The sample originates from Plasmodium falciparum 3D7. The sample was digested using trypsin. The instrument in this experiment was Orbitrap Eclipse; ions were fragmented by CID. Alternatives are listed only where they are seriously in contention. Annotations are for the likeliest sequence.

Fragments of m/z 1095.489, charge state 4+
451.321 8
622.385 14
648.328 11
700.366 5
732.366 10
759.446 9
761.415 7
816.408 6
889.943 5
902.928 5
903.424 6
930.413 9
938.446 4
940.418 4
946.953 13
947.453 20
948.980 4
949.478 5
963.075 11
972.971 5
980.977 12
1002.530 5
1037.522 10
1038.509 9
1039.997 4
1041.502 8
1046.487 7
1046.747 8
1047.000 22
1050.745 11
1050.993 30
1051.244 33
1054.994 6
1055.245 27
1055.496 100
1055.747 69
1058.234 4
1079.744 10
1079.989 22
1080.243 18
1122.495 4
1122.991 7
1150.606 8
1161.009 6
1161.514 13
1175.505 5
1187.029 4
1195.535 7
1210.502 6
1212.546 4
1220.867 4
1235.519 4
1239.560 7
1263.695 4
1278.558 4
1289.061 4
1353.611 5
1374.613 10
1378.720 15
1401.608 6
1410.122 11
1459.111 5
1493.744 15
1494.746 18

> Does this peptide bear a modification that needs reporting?
Yes. To be listed: a TMTpro tag on the N-terminus, phosphorylation on S16, oxidation on M22 and a TMTpro tag on K31.

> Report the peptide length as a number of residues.
31 residues in total.

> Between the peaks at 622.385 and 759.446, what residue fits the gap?
A gap of 137.061 fits histidine (H), residue mass 137.059.

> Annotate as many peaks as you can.
451.32 (y1), 622.39 (y3), 648.33 (b3), 700.37 (y10-CH4SO(2+)), 732.37 (y10(2+)), 759.45 (y4), 761.42 (b4), 902.93 (y13(2+)), 903.42 (y13(2+) 13C), 938.45 (b13-NH3(2+)), 946.95 (b13(2+)), 947.45 (b13(2+) 13C), 948.98 (y14-CH4SO(2+)), 949.48 (y14-CH4SO(2+) 13C), 980.98 (y14(2+)), 1002.53 (y6), 1037.52 (b6), 1150.61 (b7), 1161.01 (b17-H3PO4(2+)), 1161.51 (b17-H3PO4(2+) 13C), 1235.52 (y18-NH3(2+)), 1263.70 (b8), 1378.72 (b9), 1493.74 (b10), 1494.75 (b10 13C)

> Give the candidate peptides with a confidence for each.
[TMTpro]-NNDIFEILDDHFDEDS[Phospho]DRPEDM[Oxidation]NSINEHGNK[TMTpro]
ID confidence: 99%

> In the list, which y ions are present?
y1, y3, y4, y6, y10, y13 and y14.